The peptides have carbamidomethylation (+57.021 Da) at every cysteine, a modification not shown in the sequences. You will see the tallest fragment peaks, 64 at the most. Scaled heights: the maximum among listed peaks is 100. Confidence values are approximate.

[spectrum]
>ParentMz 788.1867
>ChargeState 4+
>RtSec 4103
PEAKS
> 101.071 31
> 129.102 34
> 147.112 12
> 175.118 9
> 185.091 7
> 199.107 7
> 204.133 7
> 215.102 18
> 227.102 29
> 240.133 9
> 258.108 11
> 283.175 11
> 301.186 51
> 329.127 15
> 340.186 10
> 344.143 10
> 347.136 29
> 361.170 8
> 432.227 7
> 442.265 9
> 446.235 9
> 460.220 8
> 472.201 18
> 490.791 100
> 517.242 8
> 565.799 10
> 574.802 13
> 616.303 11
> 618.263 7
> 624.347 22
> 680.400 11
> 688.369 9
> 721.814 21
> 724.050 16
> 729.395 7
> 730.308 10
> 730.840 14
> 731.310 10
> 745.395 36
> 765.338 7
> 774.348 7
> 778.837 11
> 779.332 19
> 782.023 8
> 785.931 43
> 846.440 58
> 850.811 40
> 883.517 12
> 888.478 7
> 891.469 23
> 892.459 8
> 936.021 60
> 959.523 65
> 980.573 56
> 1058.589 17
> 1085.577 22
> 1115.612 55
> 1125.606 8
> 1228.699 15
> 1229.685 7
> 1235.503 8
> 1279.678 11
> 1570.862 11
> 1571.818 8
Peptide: VDEQKPPGITTLPGKVDEHKPPGITTLPGK (0.90)
Mods: none; Theoretical neutral mass: 3148.7132 Da; Mass error: +1.4 ppm; Measured neutral mass: 3148.718 Da; Order not shown by the fragments: V1-D2, P6-L12, P13-V16, E18-K20, P22-L27
Annotated peaks: 101.071 immonium Q, 129.102 y1-H2O, 147.112 y1, 204.133 y2, 215.102 b2, 258.108 int(EQ), 283.175 y3-H2O, 301.186 y3, 344.143 b3, 442.265 y9^2, 472.201 b4, 490.791 y10^2, 574.802 b11-H2O^2, 624.347 y18^3, 724.050 b20^3, 745.395 y14^2, 785.931 y15-H2O^2, 850.811 y25^3, 883.517 y9, 888.478 b17^2, 936.021 y18^2, 980.573 y10, 1085.577 b20^2, 1228.699 y12-NH3, 1279.678 b12, 1570.862 y15-H2O, 1571.818 y15-NH3

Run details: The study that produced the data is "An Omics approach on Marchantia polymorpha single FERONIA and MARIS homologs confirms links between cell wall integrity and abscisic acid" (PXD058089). Sample origin: Marchantia polymorpha. The sample: run type: fraction series; material: thallus with rhizoids; pooled conditions: Tak-1, Tak-2, Mpfer-1, Mpmri-1; extract: strong cation exchange fractionation; fraction: SCX fraction 8. Proteins were subjected to digestion with trypsin. Acquisition details: instrument Q Exactive Plus, fragmentation HCD.